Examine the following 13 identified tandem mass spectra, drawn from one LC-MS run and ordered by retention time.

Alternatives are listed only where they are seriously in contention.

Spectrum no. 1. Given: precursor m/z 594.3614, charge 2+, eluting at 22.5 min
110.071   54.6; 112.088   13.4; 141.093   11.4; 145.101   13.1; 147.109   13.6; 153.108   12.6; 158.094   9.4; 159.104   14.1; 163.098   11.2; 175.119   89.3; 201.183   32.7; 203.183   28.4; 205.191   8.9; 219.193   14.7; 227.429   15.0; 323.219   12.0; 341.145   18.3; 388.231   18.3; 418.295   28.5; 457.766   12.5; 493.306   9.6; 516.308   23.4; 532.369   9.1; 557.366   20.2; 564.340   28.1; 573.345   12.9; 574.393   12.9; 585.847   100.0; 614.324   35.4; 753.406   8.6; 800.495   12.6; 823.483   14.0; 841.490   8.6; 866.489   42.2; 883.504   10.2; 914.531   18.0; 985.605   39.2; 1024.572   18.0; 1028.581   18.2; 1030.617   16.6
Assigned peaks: 112.088 -> immonium R-17; 158.094 -> y_1-17; 175.119 -> y_1; 341.145 -> internal-PEN; 388.231 -> y_3; 418.295 -> b_1; 457.766 -> b_5^2+; 557.366 -> b_2-17; 574.393 -> b_2; 585.847 -> parent-17^2+; 614.324 -> y_5; 753.406 -> y_6-17; 800.495 -> b_4; 914.531 -> b_5
Best hit: (itraq8)-LRPENVR (strong)
Monoisotopic mass: 1186.7089 Da
Share of listed intensity explained: 45%
Precursor neutral mass: 1186.708 Da

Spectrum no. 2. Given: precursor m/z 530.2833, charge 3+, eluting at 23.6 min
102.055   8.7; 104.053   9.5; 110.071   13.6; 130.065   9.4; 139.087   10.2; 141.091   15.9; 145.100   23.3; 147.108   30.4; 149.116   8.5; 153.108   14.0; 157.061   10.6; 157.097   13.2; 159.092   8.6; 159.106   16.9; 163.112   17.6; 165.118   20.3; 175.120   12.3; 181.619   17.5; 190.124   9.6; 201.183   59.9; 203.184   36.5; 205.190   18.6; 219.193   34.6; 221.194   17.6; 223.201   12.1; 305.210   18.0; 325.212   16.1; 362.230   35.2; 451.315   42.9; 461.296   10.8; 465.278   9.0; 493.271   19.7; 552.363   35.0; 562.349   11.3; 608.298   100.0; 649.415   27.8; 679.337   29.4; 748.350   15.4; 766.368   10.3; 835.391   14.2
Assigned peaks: 104.053 -> immonium M; 305.210 -> cleaved tag; 325.212 -> y_3^2+; 362.230 -> b_1; 451.315 -> y_1; 465.278 -> a_2; 493.271 -> b_2; 552.363 -> y_2; 608.298 -> b_3; 649.415 -> y_3; 679.337 -> b_4; 748.350 -> b_5-18; 766.368 -> b_5; 835.391 -> b_6-18
Best hit: (itraq8)-GMDASSSPTK(itraq8) (very strong)
Monoisotopic mass: 1587.8388 Da
Share of listed intensity explained: 45%
Precursor neutral mass: 1587.828 Da

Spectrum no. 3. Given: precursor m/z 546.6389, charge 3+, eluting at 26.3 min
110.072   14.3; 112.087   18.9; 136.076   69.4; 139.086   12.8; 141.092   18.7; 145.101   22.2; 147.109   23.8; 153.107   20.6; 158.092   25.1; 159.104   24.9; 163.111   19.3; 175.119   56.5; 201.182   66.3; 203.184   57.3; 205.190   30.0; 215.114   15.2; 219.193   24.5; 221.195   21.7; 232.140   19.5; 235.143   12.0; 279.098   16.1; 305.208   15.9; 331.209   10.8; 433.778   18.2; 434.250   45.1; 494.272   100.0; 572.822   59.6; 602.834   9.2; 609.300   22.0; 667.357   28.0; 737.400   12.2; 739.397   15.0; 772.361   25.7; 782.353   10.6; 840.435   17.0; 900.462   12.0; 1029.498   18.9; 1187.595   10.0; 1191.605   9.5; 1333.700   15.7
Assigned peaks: 112.087 -> immonium R-17; 136.076 -> immonium Y; 158.092 -> y_1-17; 175.119 -> y_1; 215.114 -> y_2-17; 232.140 -> y_2; 279.098 -> internal-YD; 331.209 -> y_3; 433.778 -> b_2^2+; 434.250 -> b_1; 494.272 -> y_4; 572.822 -> b_4^2+; 602.834 -> y_7^2+; 609.300 -> y_5; 772.361 -> y_6
Best hit: (itraq8)-EK(itraq8)YDYVGR (very strong)
Monoisotopic mass: 1636.9034 Da
Share of listed intensity explained: 49%
Precursor neutral mass: 1636.895 Da

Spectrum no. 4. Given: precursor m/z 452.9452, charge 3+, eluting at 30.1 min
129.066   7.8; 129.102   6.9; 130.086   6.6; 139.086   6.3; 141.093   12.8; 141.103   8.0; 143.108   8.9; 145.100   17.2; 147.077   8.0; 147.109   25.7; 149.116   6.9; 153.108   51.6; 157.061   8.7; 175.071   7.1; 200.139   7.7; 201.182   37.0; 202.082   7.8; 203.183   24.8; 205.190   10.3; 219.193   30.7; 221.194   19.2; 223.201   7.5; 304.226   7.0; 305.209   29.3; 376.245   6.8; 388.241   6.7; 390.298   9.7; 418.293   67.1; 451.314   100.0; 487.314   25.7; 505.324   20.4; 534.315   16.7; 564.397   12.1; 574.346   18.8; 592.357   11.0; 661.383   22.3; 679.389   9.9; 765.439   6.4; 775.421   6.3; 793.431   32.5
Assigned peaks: 147.077 -> internal-SS-28; 157.061 -> internal-SS-18; 175.071 -> internal-SS; 202.082 -> internal-SN; 305.209 -> cleaved tag; 390.298 -> a_1; 418.293 -> b_1; 451.314 -> y_1; 487.314 -> b_2-18; 505.324 -> b_2; 564.397 -> y_2; 574.346 -> b_3-18; 592.357 -> b_3; 661.383 -> b_4-18; 679.389 -> b_4; 765.439 -> a_5; 775.421 -> b_5-18; 793.431 -> b_5
Best hit: (itraq8)-LSSSNIK(itraq8) (very strong)
Monoisotopic mass: 1355.8234 Da
Share of listed intensity explained: 55%
Precursor neutral mass: 1355.814 Da

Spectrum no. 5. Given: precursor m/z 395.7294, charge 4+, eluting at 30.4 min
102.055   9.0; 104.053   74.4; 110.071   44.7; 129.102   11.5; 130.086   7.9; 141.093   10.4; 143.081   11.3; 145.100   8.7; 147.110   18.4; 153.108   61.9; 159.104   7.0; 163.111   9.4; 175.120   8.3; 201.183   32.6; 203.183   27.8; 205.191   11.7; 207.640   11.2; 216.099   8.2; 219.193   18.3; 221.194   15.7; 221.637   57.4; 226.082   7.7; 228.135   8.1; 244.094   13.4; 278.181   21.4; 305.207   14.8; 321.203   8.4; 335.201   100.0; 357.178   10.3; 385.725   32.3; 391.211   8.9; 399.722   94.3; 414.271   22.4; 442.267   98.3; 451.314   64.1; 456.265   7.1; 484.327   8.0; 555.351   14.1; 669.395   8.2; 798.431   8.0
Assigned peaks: 102.055 -> immonium E; 104.053 -> immonium M; 110.071 -> immonium H; 221.637 -> b_1^2+; 226.082 -> internal-NE-18; 228.135 -> internal-IN; 244.094 -> internal-NE; 278.181 -> b_2^2+; 335.201 -> b_3^2+; 391.211 -> b_4-17^2+; 399.722 -> b_4^2+; 414.271 -> a_1; 442.267 -> b_1; 451.314 -> y_1; 456.265 -> b_5^2+; 555.351 -> b_2; 669.395 -> b_3; 798.431 -> b_4
Best hit: (itraq8)-HINELSMK(itraq8) (very strong)
Monoisotopic mass: 1578.9013 Da
Share of listed intensity explained: 65%
Precursor neutral mass: 1578.888 Da

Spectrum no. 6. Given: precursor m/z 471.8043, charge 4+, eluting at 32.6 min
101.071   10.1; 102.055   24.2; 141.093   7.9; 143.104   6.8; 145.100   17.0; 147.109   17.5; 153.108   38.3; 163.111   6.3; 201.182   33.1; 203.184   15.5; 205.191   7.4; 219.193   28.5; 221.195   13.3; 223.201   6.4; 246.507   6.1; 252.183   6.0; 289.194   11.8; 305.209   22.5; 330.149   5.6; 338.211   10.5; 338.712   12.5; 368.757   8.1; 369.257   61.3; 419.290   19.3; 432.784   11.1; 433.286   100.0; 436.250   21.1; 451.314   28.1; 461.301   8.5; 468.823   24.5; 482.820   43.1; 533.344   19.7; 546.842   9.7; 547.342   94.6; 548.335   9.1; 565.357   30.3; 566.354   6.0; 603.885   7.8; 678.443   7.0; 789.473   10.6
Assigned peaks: 101.071 -> immonium Q; 102.055 -> immonium E; 305.209 -> cleaved tag; 369.257 -> b_1^2+; 433.286 -> b_2^2+; 451.314 -> y_1; 482.820 -> b_3^2+; 547.342 -> b_4^2+; 548.335 -> y_2-17; 565.357 -> y_2; 603.885 -> b_5^2+; 678.443 -> y_3
Best hit: (itraq8)-K(itraq8)QVEILNK(itraq8) (very strong)
Monoisotopic mass: 1883.1972 Da
Share of listed intensity explained: 53%
Precursor neutral mass: 1883.188 Da

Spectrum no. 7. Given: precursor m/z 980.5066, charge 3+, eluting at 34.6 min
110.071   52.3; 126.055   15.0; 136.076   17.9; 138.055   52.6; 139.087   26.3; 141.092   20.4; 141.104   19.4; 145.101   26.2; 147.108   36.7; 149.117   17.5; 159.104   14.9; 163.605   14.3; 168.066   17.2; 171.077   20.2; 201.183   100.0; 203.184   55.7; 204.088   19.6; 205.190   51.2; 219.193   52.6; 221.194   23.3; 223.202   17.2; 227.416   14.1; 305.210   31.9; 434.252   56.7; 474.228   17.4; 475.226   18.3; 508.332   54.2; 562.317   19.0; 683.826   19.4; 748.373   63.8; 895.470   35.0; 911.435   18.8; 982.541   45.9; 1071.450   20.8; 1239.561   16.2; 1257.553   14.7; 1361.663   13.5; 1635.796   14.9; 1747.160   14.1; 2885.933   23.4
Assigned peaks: 110.071 -> immonium H; 136.076 -> immonium Y; 305.210 -> cleaved tag; 434.252 -> b_1; 508.332 -> y_2; 562.317 -> b_2; 748.373 -> b_4; 911.435 -> b_5; 982.541 -> y_6; 1071.450 -> b_6; 1239.561 -> b_8-18; 1257.553 -> b_8
Best hit: (itraq8)-EQADYC(cam)VSHMK(itraq8)PYVDGK(itraq8) (strong)
Monoisotopic mass: 2938.5085 Da
Share of listed intensity explained: 35%
Precursor neutral mass: 2938.498 Da

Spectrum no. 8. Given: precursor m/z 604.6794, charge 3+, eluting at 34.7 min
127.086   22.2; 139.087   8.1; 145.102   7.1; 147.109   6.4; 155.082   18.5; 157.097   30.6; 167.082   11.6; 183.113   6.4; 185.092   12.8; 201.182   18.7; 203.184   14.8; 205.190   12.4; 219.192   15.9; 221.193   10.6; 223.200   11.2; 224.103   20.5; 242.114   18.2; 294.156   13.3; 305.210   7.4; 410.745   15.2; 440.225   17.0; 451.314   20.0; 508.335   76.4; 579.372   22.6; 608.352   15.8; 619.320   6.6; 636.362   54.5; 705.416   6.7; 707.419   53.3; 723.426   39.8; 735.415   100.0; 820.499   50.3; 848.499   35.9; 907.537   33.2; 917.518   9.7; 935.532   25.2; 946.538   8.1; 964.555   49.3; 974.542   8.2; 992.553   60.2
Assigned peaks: 127.086 -> internal-GP-28; 155.082 -> internal-GP; 157.097 -> internal-PS-28; 167.082 -> internal-PS-18; 185.092 -> internal-PS; 224.103 -> internal-SGP-18; 242.114 -> internal-SGP; 305.210 -> cleaved tag; 410.745 -> y_6^2+; 440.225 -> b_4; 451.314 -> y_1; 508.335 -> y_2; 579.372 -> y_3; 619.320 -> b_6-17; 705.416 -> y_5-18; 707.419 -> a_7; 723.426 -> y_5; 735.415 -> b_7; 820.499 -> y_6; 848.499 -> b_8; 907.537 -> a_9; 917.518 -> b_9-18; 935.532 -> b_9; 946.538 -> y_8-18; 964.555 -> y_8; 974.542 -> b_10-18; 992.553 -> b_10
Best hit: (ac)-SGPRPVVLSGPSGAGK(itraq8) (very strong)
Monoisotopic mass: 1811.0208 Da
Share of listed intensity explained: 80%
Precursor neutral mass: 1811.016 Da

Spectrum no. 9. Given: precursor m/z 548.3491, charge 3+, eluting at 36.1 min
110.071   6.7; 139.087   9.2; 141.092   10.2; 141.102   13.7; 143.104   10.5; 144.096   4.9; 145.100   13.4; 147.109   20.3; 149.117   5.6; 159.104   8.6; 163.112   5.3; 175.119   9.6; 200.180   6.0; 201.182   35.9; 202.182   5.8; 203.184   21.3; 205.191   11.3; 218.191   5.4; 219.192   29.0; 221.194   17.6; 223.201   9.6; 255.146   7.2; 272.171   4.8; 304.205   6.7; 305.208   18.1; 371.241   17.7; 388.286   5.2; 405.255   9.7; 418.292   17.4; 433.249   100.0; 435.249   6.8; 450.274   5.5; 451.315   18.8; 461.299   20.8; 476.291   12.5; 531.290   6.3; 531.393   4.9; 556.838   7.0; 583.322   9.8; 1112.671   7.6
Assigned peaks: 175.119 -> y_1; 255.146 -> y_2-17; 272.171 -> y_2; 371.241 -> y_3; 418.292 -> b_1; 556.838 -> y_7^2+; 583.322 -> y_5; 1112.671 -> y_7
Best hit: (itraq8)-IIPK(itraq8)PDVPR (strong)
Monoisotopic mass: 1642.0391 Da
Share of listed intensity explained: 15%
Precursor neutral mass: 1642.025 Da

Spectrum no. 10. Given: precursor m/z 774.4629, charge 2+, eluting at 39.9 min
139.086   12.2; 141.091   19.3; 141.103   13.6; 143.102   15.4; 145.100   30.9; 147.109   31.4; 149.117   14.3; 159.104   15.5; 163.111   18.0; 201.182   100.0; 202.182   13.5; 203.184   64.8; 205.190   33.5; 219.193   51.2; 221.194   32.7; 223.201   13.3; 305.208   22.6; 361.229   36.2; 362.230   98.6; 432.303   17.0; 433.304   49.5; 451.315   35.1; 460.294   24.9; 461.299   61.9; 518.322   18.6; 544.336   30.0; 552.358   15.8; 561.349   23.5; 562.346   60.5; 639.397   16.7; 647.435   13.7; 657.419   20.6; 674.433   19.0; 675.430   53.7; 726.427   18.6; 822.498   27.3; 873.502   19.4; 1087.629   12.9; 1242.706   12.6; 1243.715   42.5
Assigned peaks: 305.208 -> cleaved tag; 362.230 -> b_1; 433.304 -> a_2; 451.315 -> y_1; 461.299 -> b_2; 544.336 -> b_3-18; 552.358 -> y_2; 562.346 -> b_3; 639.397 -> y_3; 647.435 -> a_4; 657.419 -> b_4-18; 675.430 -> b_4; 726.427 -> y_4; 822.498 -> b_5; 873.502 -> y_5; 1087.629 -> y_7
Best hit: (itraq8)-GVTLFSSTK(itraq8) (very strong)
Monoisotopic mass: 1546.9180 Da
Share of listed intensity explained: 45%
Precursor neutral mass: 1546.911 Da

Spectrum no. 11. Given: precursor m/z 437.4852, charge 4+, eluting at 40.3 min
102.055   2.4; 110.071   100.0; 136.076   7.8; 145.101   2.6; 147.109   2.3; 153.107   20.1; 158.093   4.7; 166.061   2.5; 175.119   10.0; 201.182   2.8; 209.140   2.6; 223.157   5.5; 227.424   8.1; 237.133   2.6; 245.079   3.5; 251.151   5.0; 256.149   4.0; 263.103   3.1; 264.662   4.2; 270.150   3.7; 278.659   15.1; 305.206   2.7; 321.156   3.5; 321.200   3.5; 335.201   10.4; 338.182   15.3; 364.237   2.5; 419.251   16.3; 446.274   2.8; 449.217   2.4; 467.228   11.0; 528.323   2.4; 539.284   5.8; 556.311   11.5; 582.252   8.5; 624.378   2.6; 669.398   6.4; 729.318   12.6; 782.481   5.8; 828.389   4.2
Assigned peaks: 102.055 -> immonium E; 110.071 -> immonium H; 136.076 -> immonium Y; 158.093 -> y_1-17; 175.119 -> y_1; 209.140 -> internal-HV-28; 223.157 -> internal-HL-28; 237.133 -> internal-HV; 251.151 -> internal-HL; 263.103 -> internal-FD; 270.150 -> b_2-17^2+; 278.659 -> b_2^2+; 321.156 -> y_2-17; 335.201 -> b_3^2+; 338.182 -> y_2; 364.237 -> internal-HLL; 419.251 -> b_1; 449.217 -> y_3-18; 467.228 -> y_3; 528.323 -> a_2; 539.284 -> b_2-17; 556.311 -> b_2; 582.252 -> y_4; 669.398 -> b_3; 729.318 -> y_5; 782.481 -> b_4; 828.389 -> y_6
Best hit: (itraq8)-NHLLHVFDEYR (very strong)
Monoisotopic mass: 1745.9156 Da
Share of listed intensity explained: 82%
Precursor neutral mass: 1745.912 Da

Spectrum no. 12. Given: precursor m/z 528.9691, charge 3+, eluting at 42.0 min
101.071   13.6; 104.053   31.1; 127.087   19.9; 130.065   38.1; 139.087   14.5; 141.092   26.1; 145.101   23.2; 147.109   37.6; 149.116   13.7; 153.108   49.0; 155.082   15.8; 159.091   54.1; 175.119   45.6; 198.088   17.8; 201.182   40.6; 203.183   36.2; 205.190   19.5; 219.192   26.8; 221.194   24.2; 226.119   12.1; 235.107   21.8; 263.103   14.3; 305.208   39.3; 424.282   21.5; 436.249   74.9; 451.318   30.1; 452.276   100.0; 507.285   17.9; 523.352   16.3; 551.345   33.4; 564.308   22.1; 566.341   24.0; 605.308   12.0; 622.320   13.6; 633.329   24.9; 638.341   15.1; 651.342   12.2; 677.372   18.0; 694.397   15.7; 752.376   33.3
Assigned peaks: 101.071 -> immonium Q; 159.091 -> immonium W; 305.208 -> cleaved tag; 424.282 -> a_1; 451.318 -> y_1; 452.276 -> b_1; 523.352 -> a_2; 551.345 -> b_2; 566.341 -> y_2; 677.372 -> y_3-17; 694.397 -> y_3
Best hit: (itraq8)-FVWGPQDK(itraq8) (very strong)
Monoisotopic mass: 1583.8921 Da
Share of listed intensity explained: 33%
Precursor neutral mass: 1583.885 Da

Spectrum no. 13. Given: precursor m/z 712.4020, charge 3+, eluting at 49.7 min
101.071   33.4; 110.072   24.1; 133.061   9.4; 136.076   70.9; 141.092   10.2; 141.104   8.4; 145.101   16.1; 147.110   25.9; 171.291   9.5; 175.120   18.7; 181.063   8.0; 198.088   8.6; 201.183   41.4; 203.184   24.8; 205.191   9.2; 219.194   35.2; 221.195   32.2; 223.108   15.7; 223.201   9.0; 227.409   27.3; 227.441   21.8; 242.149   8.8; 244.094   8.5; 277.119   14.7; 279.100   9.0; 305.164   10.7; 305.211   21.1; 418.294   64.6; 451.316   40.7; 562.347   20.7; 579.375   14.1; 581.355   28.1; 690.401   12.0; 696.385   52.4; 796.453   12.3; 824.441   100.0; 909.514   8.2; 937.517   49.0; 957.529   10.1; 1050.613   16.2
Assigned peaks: 101.071 -> immonium Q; 136.076 -> immonium Y; 242.149 -> internal-QL; 244.094 -> internal-DQ; 305.211 -> cleaved tag; 418.294 -> b_1; 451.316 -> y_1; 562.347 -> y_2-17; 579.375 -> y_2; 581.355 -> b_2; 690.401 -> y_3-17; 696.385 -> b_3; 824.441 -> b_4; 937.517 -> b_5; 957.529 -> y_5; 1050.613 -> b_6
Best hit: (itraq8)-LYDQLLQSYQQK(itraq8) (very strong)
Monoisotopic mass: 2134.1884 Da
Share of listed intensity explained: 57%
Precursor neutral mass: 2134.184 Da

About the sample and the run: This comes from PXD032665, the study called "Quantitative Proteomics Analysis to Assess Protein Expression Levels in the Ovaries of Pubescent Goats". The sample under study is from Capra hircus. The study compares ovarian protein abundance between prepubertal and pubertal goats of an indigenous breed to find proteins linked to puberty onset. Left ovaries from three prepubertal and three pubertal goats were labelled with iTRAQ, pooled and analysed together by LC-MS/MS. Recorded for this sample: strain: Anhui white goat; material: ovary; itraq mix: prepubertal and pubertal ovaries. The protein sample was treated with trypsin for digestion. Mass spectrometer: Q Exactive HF.